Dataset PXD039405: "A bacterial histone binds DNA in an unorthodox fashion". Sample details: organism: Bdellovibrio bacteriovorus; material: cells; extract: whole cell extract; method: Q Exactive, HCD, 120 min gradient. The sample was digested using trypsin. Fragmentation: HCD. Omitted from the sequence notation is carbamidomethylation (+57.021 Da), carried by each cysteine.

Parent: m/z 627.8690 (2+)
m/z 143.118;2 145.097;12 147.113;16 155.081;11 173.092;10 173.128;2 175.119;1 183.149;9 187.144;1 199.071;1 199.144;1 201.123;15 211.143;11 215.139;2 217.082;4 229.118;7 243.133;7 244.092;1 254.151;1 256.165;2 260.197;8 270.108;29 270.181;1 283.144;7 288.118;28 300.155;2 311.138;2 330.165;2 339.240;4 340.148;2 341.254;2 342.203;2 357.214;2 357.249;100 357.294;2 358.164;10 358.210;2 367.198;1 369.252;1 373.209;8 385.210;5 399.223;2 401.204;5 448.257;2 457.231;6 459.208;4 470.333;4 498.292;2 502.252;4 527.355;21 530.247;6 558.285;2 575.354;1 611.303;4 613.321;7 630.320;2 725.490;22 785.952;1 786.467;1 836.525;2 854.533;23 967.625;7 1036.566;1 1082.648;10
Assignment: ATDLEVVGIPLK - very strong
Modified residues: none | Calculated monoisotopic mass: 1253.7231 Da | Mass error: +0.3 ppm | Backbone bonds with an ion: 9 of 11 | Protein match: Alpha-2-macroglobulin (B9G79_16840, A0A1Z3NCB9) | Organism: Bdellovibrio bacteriovorus
Ions assigned:
145.097 a2
147.113 y1
155.081 b2-H2O
173.092 b2
183.149 int(IP-CO)
199.071 int(TD-H2O)
199.144 int(VV)
201.123 int(DL-CO)
211.143 int(IP)
215.139 int(LE-CO)
217.082 int(TD)
229.118 int(DL)
243.133 int(LE)
256.165 int(VVG)
260.197 y2
270.108 b3-H2O
270.181 int(VGI)
288.118 b3
330.165 int(TDL)
339.240 y3-H2O
342.203 int(LEV)
357.249 y3
369.252 int(VVGI)
373.209 a4
385.210 int(EVVG)
401.204 b4
457.231 int(DLEV)
459.208 int(TDLE)
470.333 y4
502.252 a5
527.355 y5
530.247 b5
611.303 b6-H2O
725.490 y7
836.525 y8-H2O
854.533 y8
967.625 y9
1082.648 y10